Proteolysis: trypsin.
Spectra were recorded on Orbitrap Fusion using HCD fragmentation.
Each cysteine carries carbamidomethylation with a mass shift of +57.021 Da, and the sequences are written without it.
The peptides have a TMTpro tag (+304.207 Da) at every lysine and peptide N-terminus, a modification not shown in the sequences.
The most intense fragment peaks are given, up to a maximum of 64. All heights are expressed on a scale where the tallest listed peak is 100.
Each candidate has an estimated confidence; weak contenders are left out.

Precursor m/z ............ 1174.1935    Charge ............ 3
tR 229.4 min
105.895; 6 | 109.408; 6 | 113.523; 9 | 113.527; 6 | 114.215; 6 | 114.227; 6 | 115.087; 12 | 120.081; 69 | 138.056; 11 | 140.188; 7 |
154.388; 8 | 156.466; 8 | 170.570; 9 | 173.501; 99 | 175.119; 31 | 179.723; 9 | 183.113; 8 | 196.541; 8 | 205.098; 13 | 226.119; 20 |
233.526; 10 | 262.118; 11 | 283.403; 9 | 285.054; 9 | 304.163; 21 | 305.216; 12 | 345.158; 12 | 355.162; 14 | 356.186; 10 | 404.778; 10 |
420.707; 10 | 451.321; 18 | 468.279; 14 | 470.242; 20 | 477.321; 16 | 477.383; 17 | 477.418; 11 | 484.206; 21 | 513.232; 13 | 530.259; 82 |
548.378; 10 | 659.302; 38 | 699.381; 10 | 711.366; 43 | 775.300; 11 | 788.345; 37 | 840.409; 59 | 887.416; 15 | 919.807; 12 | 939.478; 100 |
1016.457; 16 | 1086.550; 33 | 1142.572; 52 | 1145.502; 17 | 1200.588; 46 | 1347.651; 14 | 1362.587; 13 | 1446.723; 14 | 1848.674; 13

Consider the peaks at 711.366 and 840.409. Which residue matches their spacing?
The residue mass of glutamate (E) is 129.043, which matches the gap of 129.043.

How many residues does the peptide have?
A total of 27 residues.

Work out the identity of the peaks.
b5 = 939.478; y4 = 530.259; F immonium = 120.081; b4 = 840.409; b8 = 1200.588; b3 = 711.366; y5 = 659.302; y6 = 788.345; b6 = 1086.550; y1 = 175.119; y2 = 304.163; int. EPQE = 484.206; int. PQ = 226.119; y9 = 1145.502; y8 = 1016.457; y7 = 887.416; b9 = 1347.651; b10 = 1446.723; b1 = 468.279; int. EPQ = 355.162; int. FG = 205.098; y4-NH3 = 513.232; intact tag = 305.216; int. FGG = 262.118

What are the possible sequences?
YQDEVFGGFVTEPQEESEEEVEEPEER (0.99)

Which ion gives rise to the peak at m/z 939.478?
m/z 939.478 is b5: the first 5 residues (YQDEV), charge 1+.